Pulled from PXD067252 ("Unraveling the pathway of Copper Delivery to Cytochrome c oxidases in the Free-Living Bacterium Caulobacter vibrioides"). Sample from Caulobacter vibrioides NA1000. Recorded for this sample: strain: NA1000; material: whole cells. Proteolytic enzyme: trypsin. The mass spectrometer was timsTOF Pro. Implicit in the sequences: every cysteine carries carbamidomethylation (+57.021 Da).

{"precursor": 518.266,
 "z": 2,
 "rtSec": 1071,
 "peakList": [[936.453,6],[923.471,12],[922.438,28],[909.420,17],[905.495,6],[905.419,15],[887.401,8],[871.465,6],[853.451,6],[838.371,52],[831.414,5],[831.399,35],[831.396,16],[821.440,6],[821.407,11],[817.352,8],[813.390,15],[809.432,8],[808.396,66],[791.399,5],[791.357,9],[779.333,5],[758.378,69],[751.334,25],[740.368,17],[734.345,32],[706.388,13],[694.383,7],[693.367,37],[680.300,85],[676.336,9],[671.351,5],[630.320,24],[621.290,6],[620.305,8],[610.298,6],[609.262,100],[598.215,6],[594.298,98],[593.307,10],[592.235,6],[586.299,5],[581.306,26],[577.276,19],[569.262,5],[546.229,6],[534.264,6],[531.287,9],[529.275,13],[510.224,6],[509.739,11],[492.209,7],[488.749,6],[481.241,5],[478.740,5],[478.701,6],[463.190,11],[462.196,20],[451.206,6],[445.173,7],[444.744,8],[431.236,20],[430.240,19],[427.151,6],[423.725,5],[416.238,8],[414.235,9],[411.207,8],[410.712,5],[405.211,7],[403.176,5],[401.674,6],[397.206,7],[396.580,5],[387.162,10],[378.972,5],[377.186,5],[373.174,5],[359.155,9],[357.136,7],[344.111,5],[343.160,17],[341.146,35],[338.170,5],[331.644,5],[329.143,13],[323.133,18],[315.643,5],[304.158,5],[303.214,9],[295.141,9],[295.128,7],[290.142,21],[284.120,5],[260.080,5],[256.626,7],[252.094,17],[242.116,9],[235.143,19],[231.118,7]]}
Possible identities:
  INDVYQQR, probability 99%
Elemental formula: C44H70N14O15 | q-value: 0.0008 | Species: Caulobacter vibrioides | Neutral mass: 1034.517 Da
Peak identities:
m/z 431.236: y3 +QQR
m/z 594.298: y4 +Y
m/z 693.367: y5 +V
m/z 808.396: y6 +D
m/z 922.438: y7 +N
m/z 343.160: b3 +IND
m/z 577.276: y4-NH3
m/z 676.336: y5-NH3
m/z 905.419: y7-NH3
m/z 329.143: NDV internal
m/z 492.209: NDVY internal